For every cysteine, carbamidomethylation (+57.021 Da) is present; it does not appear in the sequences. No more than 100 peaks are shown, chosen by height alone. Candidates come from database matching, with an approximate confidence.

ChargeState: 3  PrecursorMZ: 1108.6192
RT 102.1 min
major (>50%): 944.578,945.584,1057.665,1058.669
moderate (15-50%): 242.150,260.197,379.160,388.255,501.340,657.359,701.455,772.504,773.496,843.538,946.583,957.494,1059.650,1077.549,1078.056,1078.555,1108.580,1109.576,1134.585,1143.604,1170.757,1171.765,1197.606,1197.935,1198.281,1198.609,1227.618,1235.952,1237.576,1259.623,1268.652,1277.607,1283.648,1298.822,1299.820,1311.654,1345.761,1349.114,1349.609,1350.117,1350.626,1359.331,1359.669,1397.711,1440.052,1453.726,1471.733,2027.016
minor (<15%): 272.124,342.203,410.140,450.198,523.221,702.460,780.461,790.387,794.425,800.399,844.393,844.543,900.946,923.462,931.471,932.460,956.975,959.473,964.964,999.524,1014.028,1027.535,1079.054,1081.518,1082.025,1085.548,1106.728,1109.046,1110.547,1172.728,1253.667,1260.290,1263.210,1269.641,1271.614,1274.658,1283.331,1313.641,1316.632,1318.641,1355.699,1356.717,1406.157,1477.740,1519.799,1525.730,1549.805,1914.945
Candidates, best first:
#1 LIDFM(+15.99)YSGVLRVSQSEALQILTAASILQIK [confident, 99%]
PTMs: oxidation on M5 | Monoisotopic mass: 3322.8211 Da | Error: +4.4 ppm | Species: Homo sapiens | Order not shown by the fragments: L1-D3, F4-R11, V12-A17, I29-K30
Fragment ions: y2 = 260.197 | b3 = 342.203 | y3 = 388.255 | internal DFM(+15.99) = 410.140 | y4 = 501.340 | internal IDFM(+15.99) = 523.221 | y6 = 701.455 | y6 13C = 702.460 | y7 = 772.504 | y8 = 843.538 | y8 13C = 844.543 | y9 = 944.578 | y9 13C = 945.584 | y9 13C2 = 946.583 | b17++ = 956.975 | y10 = 1057.665 | y10 13C = 1058.669 | b19++ = 1077.549 | b19++ 13C = 1078.056 | b19++ 13C2 = 1078.555 | b19++ 13C3 = 1079.054 | y11 = 1170.757 | y11 13C = 1171.765 | y12 = 1298.822 | y12 13C = 1299.820 | b11 = 1311.654 | b25++ = 1355.699

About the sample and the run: Source species: Homo sapiens. Sample details: strain: U2OS; treatment: hydroxyurea; time: 2 h; extract: His10-SUMO-2 conjugate purification (denaturing). Cleavage enzyme: trypsin. The peptide ions were fragmented by HCD.